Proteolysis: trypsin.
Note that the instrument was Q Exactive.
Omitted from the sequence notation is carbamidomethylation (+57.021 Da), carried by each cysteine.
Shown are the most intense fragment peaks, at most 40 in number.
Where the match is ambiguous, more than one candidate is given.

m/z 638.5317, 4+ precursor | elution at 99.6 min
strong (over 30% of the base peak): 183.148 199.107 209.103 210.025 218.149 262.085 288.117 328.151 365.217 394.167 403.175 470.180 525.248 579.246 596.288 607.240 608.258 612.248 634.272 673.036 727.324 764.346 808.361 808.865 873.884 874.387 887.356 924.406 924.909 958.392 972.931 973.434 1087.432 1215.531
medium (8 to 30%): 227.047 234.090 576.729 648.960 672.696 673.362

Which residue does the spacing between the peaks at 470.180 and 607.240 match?
That is a gap of 137.060, so it matches histidine (H) (residue mass 137.059).

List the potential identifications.
TCHAHPTMSEALKEACMACFAK
Match probability: 0.99

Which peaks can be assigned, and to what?
199.107 = internal-PT, 209.103 = internal-HA, 218.149 = y2, 234.090 = a2, 262.085 = b2, 288.117 = internal-SEA, 365.217 = y3, 394.167 = b7-H2O²⁺, 403.175 = b7²⁺, 470.180 = b4, 525.248 = y4, 576.729 = b10²⁺, 579.246 = a5, 596.288 = y5, 607.240 = b5, 612.248 = b11²⁺, 634.272 = precursor-NH3⁴⁺, 648.960 = y17³⁺, 727.324 = y6, 808.361 = y14²⁺, 808.865 = y14²⁺ 13C, 873.884 = y15²⁺, 874.387 = y15²⁺ 13C, 887.356 = y7, 924.406 = y16²⁺, 924.909 = y16²⁺ 13C, 958.392 = y8, 972.931 = y17²⁺, 973.434 = y17²⁺ 13C, 1087.432 = y9, 1215.531 = y10

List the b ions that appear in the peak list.
b2, b4, b5, b7, b10 and b11.

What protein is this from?
Dihydrolipoyl dehydrogenase (ECC02_003979, A0A7J6Y8L3, Trypanosoma cruzi), residues 556 to 577 (other genes whose proteins hold it: 3).

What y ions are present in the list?
y2, y3, y4, y5, y6, y7, y8, y9, y10, y14, y15, y16 and y17.

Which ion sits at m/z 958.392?
The peak at m/z 958.392 is the ion y8, which here means the last 8 residues (ACMACFAK), charge 1+.